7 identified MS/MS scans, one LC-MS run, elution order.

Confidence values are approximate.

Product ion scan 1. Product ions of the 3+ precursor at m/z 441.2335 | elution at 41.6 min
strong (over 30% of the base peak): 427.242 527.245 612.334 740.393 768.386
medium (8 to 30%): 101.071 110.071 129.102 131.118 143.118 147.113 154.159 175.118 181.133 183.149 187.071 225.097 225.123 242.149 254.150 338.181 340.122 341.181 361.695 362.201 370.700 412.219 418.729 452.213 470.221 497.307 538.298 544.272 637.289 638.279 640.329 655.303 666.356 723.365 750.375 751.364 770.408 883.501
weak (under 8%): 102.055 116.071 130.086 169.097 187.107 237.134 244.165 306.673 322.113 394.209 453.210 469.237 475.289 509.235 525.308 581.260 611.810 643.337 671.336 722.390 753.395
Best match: VDSHLGTHLNTK [90%]
Ion assignments: 110.07 imm. H | 116.07 y2-NH3 2+ | 129.10 y1-H2O | 130.09 y1-NH3 | 147.11 y1 | 187.11 a2 | 306.67 y5 2+ | 362.20 y3 | 475.29 y4 | 611.81 y11 2+ | 753.40 y7-NH3 | 770.41 y7 | 883.50 y8

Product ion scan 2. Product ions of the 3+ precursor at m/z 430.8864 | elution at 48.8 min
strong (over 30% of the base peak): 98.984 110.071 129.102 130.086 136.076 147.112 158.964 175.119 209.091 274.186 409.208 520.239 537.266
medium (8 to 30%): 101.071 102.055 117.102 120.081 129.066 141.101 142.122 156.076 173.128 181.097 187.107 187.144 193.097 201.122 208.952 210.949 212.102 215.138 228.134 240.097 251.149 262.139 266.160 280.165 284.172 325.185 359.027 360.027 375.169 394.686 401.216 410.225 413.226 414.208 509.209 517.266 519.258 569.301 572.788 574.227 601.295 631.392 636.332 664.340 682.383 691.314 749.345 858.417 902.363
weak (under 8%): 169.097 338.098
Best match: EQDVHLDGIHK [99%]
Ion assignments: 101.07 imm. Q | 102.06 a1 | 110.07 imm. H | 129.10 y1-H2O | 130.09 y1-NH3 | 147.11 y1 | 240.10 b2-H2O | 266.16 y2-H2O | 284.17 y2 | 401.22 y7-H2O 2+ | 410.23 y7 2+ | 517.27 y9 2+ | 569.30 y5 | 572.79 y10-NH3 2+ | 682.38 y6

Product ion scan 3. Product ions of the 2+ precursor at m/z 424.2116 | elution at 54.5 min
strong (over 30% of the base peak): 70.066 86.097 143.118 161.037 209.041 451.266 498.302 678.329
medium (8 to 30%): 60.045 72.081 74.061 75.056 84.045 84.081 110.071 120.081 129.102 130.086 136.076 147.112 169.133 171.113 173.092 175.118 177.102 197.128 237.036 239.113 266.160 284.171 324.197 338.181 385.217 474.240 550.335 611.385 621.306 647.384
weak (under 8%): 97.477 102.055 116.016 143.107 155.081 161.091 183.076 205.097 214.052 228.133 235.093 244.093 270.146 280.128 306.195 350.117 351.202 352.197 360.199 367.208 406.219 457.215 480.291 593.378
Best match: SC[+45.9877]LLTHK [99%]
Ion assignments: 60.05 a1 | 74.06 imm. T | 84.08 imm. K-NH3 | 86.10 imm. L/I | 110.07 imm. H | 129.10 y1-H2O | 130.09 y1-NH3 | 147.11 y1 | 209.04 a2 | 237.04 b2 | 266.16 y2-H2O | 284.17 y2 | 306.20 y5 2+ | 350.12 b3 | 352.20 internal-LTH | 367.21 y3-H2O | 385.22 y3 | 480.29 y4-H2O | 498.30 y4 | 593.38 y5-H2O | 611.39 y5

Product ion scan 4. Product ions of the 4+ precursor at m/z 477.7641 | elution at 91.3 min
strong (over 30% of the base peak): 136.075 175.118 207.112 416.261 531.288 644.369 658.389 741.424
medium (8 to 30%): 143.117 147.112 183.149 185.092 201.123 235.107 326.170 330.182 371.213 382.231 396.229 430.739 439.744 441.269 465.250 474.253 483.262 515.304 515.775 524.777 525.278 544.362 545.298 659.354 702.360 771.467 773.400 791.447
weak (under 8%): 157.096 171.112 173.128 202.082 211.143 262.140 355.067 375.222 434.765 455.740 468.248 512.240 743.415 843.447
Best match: HSRPLSISSTTPLDLQR [99%]
Ion assignments: 173.13 internal-LS-CO | 175.12 y1 | 183.15 internal-PL-CO | 201.12 internal-LS | 211.14 internal-PL | 326.17 internal-PLD | 371.21 y6 2+ | 396.23 b7 2+ | 416.26 y3 | 430.74 b8-H2O 2+ | 439.74 b8 2+ | 474.25 b9-H2O 2+ | 483.26 b9 2+ | 515.78 y9 2+ | 524.78 b10-H2O 2+ | 525.28 b10-H2O 2+ iso1 | 531.29 y4 | 644.37 y5 | 659.35 y12 2+ | 741.42 y6 | 791.45 b7

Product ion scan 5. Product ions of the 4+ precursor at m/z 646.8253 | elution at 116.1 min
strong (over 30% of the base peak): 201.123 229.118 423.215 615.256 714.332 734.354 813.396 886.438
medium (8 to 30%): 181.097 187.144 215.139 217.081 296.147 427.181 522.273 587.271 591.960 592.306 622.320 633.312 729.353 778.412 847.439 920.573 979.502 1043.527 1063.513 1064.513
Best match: YQWHVVPGSQM[+15.9949]LVHQGVAQFEK [90%]
Ion assignments: 423.22 internal-WHV | 522.27 y9 2+ | 587.27 a4 | 615.26 b4 | 622.32 y5 | 714.33 b5 | 778.41 y7 | 813.40 b6 | 886.44 y16 2+ | 1043.53 y9

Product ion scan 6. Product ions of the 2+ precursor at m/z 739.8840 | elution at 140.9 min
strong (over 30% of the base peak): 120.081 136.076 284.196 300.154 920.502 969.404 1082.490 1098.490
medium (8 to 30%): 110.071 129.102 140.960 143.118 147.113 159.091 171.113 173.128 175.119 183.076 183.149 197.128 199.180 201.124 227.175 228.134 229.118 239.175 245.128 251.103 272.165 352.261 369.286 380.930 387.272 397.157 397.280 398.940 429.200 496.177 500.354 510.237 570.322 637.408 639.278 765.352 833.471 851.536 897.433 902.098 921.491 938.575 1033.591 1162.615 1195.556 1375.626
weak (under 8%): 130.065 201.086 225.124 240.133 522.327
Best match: LGLLISNEEITC[+45.9877]K [99%]
Ion assignments: 129.10 y1-H2O | 143.12 a2 | 147.11 y1 | 171.11 b2 | 284.20 b3 | 369.29 a4 | 397.16 y3 | 397.28 b4 | 510.24 y4 | 639.28 y5 | 969.40 y8 | 1082.49 y9 | 1195.56 y10

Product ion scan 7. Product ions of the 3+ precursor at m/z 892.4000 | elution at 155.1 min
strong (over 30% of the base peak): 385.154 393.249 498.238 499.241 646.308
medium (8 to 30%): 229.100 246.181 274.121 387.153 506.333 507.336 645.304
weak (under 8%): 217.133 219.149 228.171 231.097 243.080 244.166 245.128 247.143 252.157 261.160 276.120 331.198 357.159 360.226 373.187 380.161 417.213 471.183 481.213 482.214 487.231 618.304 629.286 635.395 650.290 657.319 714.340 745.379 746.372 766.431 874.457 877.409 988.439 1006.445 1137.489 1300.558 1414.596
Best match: FSYYGLSAPFQNYMEYGPNDSPK [90%]
Ion assignments: 244.17 y2 | 331.20 y3 | 380.16 b3-H2O | 657.32 y6 | 714.34 y7 | 877.41 y8 | 988.44 y9-H2O | 1006.45 y9 | 1137.49 y10 | 1300.56 y11 | 1414.60 y12

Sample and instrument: Derived from Saccharomyces cerevisiae. Sample details: material: whole cell lysate, affinity pulldown eluate; medium: YPD; time: mid-exponential phase. Proteins were cut into peptides with trypsin. Instrument for these spectra: Q Exactive.